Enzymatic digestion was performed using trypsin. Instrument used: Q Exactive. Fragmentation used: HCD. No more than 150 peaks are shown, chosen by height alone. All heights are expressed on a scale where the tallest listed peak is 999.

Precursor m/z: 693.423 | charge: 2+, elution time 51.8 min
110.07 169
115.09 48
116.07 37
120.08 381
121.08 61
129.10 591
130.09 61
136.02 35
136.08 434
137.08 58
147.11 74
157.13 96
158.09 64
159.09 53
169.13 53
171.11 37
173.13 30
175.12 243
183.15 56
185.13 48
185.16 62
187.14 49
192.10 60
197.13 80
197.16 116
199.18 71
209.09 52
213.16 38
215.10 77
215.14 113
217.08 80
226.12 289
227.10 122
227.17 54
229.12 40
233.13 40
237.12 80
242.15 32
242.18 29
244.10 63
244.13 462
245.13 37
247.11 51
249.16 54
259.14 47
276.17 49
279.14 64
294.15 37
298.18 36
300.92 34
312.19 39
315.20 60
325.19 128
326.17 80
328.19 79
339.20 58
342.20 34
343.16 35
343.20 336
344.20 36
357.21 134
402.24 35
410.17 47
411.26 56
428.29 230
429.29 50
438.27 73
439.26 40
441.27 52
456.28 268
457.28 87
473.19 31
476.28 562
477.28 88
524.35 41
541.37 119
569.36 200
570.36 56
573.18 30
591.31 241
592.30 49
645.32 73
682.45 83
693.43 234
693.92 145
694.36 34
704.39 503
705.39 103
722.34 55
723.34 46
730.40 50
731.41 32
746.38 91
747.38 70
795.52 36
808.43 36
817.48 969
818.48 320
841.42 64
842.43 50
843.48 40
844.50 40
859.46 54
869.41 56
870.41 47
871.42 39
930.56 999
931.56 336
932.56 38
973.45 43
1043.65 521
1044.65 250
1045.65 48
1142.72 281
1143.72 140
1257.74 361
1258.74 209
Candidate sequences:
  KDVIILLDSITR (99%)
Modifications: none; Molecular formula: C62H112N16O19; Monoisotopic mass: 1384.8290 Da; Matched intensity: 65%; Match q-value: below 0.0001
Peak labels:
- 175.12: y1
- 276.17: y2
- 476.28: y4
- 591.31: y5
- 704.39: y6
- 817.48: y7
- 930.56: y8
- 1043.65: y9
- 1142.72: y10
- 1257.74: y11
- 244.13: b2
- 343.20: b3
- 456.28: b4
- 569.36: b5
- 682.45: b6
- 158.09: y1-NH3
- 259.14: y2-NH3
- 226.12: b2-H2O
- 227.10: b2-NH3
- 325.19: b3-H2O
- 326.17: b3-NH3
- 438.27: b4-H2O
- 439.26: b4-NH3
- 315.20: a3
- 428.29: a4
- 541.37: a5
- 185.16: internal-VI-CO
- 187.14: internal-IT-CO
- 197.13: internal-IT-H2O
- 199.18: internal-II-CO
- 213.16: internal-VI
- 215.10: internal-DV
- 215.14: internal-IT
- 227.17: internal-II
- 229.12: internal-LD
- 328.19: internal-DVI
- 441.27: internal-DVII
- 245.13: b2+i
- 344.20: b3+i
- 429.29: a4+i
- 457.28: b4+i
- 477.28: y4+i
- 570.36: b5+i
- 818.48: y7+i
- 931.56: y8+i
- 932.56: y8+2i
- 1044.65: y9+i
- 1045.65: y9+2i
- 1143.72: y10+i
- 1258.74: y11+i